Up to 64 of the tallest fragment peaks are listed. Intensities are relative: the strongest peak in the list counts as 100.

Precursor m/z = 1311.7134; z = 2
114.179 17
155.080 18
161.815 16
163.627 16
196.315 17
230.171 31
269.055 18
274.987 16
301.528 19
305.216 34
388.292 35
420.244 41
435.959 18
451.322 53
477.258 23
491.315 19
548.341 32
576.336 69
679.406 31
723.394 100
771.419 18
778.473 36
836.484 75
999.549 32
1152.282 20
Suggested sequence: [TMTpro]-DGVFLYFEDNAGVIVNNK[TMTpro], 0.99
Mods: a TMTpro tag on the N-terminus and a TMTpro tag on K18; Calculated mass: 2621.3986 Da; Precursor mass error: +5.2 ppm; Intensity explained: 65%; Backbone bonds with an ion: 9 of 17; Protein match: Large ribosomal subunit protein uL14 (Rpl23, P62830); Residues: 92-109; Organism: Mus musculus
Peak annotations:
305.216 → tag ion
420.244 → b1
451.322 → y1
477.258 → b2
548.341 → a3
576.336 → b3
679.406 → y3
723.394 → b4
778.473 → y4
836.484 → b5
999.549 → b6

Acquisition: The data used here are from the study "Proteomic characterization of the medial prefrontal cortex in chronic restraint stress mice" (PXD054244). The analysed material came from Mus musculus. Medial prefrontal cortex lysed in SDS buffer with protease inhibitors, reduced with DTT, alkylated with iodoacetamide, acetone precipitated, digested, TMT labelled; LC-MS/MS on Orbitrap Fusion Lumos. Sample details: material: medial prefrontal cortex. The protein sample was treated with trypsin for digestion. Instrument of acquisition: Orbitrap Fusion Lumos.